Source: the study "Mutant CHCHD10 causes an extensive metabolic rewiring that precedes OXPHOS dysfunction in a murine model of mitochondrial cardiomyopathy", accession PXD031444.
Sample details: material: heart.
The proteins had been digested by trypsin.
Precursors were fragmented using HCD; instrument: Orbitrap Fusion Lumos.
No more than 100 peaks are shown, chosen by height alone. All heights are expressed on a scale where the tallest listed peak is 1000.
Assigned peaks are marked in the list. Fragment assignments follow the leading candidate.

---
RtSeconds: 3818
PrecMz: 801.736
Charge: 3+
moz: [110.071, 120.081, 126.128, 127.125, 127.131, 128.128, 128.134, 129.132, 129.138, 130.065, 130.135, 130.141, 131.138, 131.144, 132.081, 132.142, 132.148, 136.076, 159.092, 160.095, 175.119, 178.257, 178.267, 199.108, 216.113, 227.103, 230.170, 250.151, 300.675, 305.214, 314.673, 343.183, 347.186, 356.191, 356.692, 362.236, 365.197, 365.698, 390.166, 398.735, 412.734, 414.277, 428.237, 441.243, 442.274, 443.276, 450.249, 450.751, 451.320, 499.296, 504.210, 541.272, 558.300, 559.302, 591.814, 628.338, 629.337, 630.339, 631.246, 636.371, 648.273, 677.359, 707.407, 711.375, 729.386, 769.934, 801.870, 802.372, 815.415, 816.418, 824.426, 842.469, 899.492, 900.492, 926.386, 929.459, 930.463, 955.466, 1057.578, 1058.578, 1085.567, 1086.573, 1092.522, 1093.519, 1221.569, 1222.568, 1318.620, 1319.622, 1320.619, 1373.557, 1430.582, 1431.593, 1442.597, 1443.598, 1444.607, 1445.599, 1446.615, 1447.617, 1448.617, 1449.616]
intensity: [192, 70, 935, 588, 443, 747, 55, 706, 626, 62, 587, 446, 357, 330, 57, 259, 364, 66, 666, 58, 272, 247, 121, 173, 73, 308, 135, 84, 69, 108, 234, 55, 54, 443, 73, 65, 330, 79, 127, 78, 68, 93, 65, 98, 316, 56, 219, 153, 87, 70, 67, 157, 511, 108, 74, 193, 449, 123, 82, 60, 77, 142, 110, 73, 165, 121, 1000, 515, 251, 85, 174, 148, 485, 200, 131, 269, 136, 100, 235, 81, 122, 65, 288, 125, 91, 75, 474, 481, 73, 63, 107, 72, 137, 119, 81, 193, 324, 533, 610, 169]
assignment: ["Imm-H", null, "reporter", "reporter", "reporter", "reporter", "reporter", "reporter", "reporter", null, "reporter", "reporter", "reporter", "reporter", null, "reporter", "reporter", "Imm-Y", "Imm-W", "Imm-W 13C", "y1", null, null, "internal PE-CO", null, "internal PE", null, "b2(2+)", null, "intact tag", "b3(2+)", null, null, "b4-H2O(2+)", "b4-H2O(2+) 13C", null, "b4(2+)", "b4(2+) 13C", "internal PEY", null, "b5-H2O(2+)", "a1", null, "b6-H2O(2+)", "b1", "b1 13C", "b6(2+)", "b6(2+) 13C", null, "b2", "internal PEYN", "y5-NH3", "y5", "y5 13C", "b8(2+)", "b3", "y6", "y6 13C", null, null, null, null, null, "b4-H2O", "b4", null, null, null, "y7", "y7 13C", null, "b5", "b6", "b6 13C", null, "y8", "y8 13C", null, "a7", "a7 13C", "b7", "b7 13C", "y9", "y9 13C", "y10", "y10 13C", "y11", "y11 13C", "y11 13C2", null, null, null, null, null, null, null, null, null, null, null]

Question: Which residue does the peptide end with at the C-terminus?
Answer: Arginine, R.

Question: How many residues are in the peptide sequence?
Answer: Residue count: 18.

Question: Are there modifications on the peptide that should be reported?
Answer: Yes. To be listed: a TMTpro tag on the N-terminus.

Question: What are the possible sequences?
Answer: [TMTpro]-HGETLGWPEYNWAPNTAR
Certainty: 99%
Next best: none found

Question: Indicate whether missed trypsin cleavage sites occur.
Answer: None present.

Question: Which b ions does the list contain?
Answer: b1, b2, b3, b4, b5, b6, b7 and b8.

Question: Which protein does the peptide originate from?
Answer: Angiotensin-converting enzyme (Ace, P09470), residues 1220 to 1237.

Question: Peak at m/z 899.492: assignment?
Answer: Peak at m/z 899.492, assigned b6: the first 6 residues (HGETLG), charge 1+.